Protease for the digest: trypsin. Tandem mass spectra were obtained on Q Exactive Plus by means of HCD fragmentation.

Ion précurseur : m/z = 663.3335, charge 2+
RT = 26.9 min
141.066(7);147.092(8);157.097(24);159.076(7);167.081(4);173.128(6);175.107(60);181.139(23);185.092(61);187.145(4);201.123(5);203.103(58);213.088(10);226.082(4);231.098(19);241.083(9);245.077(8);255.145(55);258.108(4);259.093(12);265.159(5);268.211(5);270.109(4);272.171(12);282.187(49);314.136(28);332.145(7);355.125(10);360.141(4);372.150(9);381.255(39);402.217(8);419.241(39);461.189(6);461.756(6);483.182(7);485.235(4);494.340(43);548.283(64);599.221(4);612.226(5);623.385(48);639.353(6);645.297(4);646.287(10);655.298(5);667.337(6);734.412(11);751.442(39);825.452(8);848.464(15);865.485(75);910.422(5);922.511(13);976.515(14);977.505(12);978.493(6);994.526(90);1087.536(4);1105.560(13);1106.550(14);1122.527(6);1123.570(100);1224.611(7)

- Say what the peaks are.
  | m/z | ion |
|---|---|
| 181.139 | y1 +R[Label:13C(6)] |
| 282.187 | y2 +T |
| 381.255 | y3 +V |
| 494.340 | y4 +L |
| 623.385 | y5 +E |
| 751.442 | y6 +Q |
| 865.485 | y7 +N |
| 994.526 | y8 +E |
| 1123.570 | y9 +E |
| 1224.611 | y10 +T |
| 203.103 | b2 +TT |
| 332.145 | b3 +E |
| 461.189 | b4 +E |
| 265.159 | y2-NH3 |
| 734.412 | y6-NH3 |
| 848.464 | y7-NH3 |
| 976.515 | y8-H2O |
| 977.505 | y8-NH3 |
| 1105.560 | y9-H2O |
| 1106.550 | y9-NH3 |
| 185.092 | b2-H2O |
| 314.136 | b3-H2O |
| 175.107 | a2 |
| 173.128 | internal VT-CO |
| 201.123 | internal VT |
| 213.088 | internal TE-H2O |
| 231.098 | internal TE |
| 241.083 | internal EE-H2O |
| 258.108 | internal QE |
| 259.093 | internal EE |
| 360.141 | internal TEE |
| 372.150 | internal ENQ |
| 485.235 | internal NQEL |

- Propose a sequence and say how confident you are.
  TTEENQELVTR[Label:13C(6)]
Match confidence: firm, 99%

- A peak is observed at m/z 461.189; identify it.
  m/z 461.189 is identified as b4, representing the first 4 residues (TTEE), charge 1+.